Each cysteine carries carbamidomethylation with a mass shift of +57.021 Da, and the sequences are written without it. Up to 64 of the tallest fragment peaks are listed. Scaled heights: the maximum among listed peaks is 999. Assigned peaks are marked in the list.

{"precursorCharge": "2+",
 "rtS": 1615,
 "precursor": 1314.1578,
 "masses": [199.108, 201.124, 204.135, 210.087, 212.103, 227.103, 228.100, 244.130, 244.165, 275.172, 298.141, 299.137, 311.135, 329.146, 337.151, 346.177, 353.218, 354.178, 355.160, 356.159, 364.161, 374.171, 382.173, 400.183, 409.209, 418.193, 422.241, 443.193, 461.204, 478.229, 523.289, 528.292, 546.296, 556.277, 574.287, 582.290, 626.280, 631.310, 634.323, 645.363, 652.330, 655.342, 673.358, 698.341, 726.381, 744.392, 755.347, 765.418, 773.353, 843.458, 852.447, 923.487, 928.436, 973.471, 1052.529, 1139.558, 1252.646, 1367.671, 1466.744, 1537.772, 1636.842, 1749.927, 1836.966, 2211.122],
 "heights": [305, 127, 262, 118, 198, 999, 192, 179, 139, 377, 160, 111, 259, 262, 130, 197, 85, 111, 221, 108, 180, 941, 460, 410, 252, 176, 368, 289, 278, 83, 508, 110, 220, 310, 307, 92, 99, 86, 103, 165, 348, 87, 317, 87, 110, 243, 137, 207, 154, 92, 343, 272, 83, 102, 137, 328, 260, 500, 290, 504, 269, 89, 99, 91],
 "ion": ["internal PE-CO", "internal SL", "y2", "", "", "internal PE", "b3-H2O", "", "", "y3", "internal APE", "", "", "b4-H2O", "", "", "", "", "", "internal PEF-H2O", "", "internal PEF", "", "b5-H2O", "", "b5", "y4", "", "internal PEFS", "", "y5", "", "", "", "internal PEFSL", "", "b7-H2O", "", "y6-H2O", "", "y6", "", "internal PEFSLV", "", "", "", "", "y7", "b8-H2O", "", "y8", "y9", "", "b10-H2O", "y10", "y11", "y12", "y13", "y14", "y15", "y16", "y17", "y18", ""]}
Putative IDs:
#1 TGSTAPEFSLVAVDLSEASLETFAGK 99%
Formula: C116H183N27O42; Calculated monoisotopic mass: 2626.3014 Da; Mass error: -0.1 ppm; Matched intensity: 67%; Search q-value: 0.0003; Neutral mass: 2626.301 Da; Residues whose order the peaks leave open: T1-A5, P6-F8, G25-K26

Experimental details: For digestion, trypsin was used. The fragmentation method was HCD, and the measurements were made on Q Exactive.